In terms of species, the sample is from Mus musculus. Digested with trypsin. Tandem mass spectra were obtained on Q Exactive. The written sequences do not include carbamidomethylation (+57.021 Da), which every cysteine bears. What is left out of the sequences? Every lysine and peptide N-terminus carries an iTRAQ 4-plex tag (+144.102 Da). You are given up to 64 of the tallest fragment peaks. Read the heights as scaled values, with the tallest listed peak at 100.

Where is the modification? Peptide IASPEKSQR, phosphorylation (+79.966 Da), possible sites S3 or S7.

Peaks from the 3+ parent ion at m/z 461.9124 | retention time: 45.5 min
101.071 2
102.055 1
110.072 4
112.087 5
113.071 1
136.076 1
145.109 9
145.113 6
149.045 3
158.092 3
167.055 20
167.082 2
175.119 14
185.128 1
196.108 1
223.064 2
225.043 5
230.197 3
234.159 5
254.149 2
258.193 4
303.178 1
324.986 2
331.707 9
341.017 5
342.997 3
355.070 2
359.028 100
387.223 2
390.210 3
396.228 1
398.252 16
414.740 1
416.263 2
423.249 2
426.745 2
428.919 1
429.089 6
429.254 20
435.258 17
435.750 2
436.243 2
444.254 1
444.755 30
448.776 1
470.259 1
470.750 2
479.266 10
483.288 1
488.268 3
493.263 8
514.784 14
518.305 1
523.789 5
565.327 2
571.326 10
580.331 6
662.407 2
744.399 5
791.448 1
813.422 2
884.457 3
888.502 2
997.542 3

S3, not S7, is consistent with y4(2+) at 331.707, y3 at 390.210 and y6(2+) at 444.755. Site = S3; peptide = IAS[Phospho]PEKSQR.

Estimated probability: 99%
Peaks accounted for: 444.76 = y6(2+) | 429.25 = parent-98(3+) | 398.25 = b3-98 | 175.12 = y1 | 514.78 = y8-98(2+) | 479.27 = y7-98(2+) | 331.71 = y4(2+) | 145.11 = tag ion | 112.09 = immonium R-17 | 258.19 = b1 | 390.21 = y3 | 158.09 = y1-17 | 230.20 = a1 | 662.41 = y4 | 888.50 = y6 | 435.75 = y6-18(2+) | 436.24 = y6-17(2+) | 387.22 = y5-18(2+) | 101.07 = immonium Q | 303.18 = y2 | 448.78 = b6-98(2+) | 396.23 = y5(2+) | 791.45 = y5 | 102.06 = immonium E